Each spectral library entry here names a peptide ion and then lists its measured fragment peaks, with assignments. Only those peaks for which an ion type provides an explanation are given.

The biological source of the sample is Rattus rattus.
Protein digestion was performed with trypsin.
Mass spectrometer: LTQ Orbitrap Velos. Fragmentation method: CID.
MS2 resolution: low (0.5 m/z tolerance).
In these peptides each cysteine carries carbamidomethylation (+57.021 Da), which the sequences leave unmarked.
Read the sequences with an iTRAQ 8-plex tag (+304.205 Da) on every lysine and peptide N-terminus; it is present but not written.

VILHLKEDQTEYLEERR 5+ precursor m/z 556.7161
166.16 7 y2 2+
175.05 10 y1
230.69 9 y3 2+
331.37 9 y2
384.48 27 b4 2+
404.32 48 b1
405.36 13 b1 iso1
433.33 33 y6 2+
517.33 57 b2
518.34 9 b2 iso1
572.36 6 y4-NH3
602.33 9 a3
603.44 16 y9-H2O 2+
612.47 25 y9 2+ or b3-H2O
630.49 100 b3
631.52 18 b3 iso1
634.14 42 y12 3+
669.93 16 y10 2+
671.79 72 y13 3+
685.36 8 y5-NH3
717.62 35 y14 3+
734.55 43 y11 2+
767.64 7 b4
774.34 11 b14 3+
792.90 11 y16 3+
Match confidence: high

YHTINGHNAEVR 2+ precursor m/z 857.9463
274.28 20 y2
440.40 23 a1
468.36 65 b1
577.39 28 a2
605.51 33 b2
688.50 19 b3-H2O
706.55 18 b3
721.63 37 b10 2+
782.56 28 y7
783.59 16 y7 iso1
819.64 19 b4
896.52 52 y8
897.59 19 y8 iso1
933.61 16 b5
1009.61 39 y9
1010.68 19 y9 iso1
1110.68 70 y10
1111.67 29 y10 iso1
1229.69 17 y11-H2O
1247.65 100 y11
1248.67 53 y11 iso1
1441.73 27 b10
1442.69 16 b10 iso1
Match confidence: high